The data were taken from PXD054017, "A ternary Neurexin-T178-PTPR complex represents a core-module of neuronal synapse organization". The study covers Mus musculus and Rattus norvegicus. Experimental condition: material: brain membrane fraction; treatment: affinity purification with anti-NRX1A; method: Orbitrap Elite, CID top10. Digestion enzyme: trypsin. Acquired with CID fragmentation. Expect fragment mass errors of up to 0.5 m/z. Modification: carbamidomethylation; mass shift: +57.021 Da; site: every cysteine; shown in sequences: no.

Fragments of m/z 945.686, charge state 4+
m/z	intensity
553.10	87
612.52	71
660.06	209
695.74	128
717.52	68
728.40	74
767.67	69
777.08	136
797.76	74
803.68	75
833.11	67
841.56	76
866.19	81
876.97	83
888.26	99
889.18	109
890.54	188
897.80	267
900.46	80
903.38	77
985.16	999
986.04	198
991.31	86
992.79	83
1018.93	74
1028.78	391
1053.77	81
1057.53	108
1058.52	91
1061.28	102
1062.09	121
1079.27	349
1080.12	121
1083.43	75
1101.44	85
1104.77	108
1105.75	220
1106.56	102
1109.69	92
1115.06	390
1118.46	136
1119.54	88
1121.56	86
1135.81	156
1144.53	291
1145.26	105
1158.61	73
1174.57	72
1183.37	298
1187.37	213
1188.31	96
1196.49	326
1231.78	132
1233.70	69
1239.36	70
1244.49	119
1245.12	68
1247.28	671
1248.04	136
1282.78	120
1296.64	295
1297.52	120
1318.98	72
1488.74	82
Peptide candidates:
1. TLSM(ox)ENIQSLNAAYATSGPM(ox)YLSDHEGVASTTYPK (prob. 85%)
Explained intensity: 24%
Backbone bonds with an ion: 6 of 34
Stretches of unproven order: T1-I7, Q8-A12, Y14-A15, G18-K35
Peak annotations: y_22^3+ at 797.76, y_18^2+ at 985.16, y_28^3+ at 992.79, y_19^2+ at 1028.78, y_20^2+ at 1079.27, y_22^2+ at 1196.49, y_23^2+ at 1231.78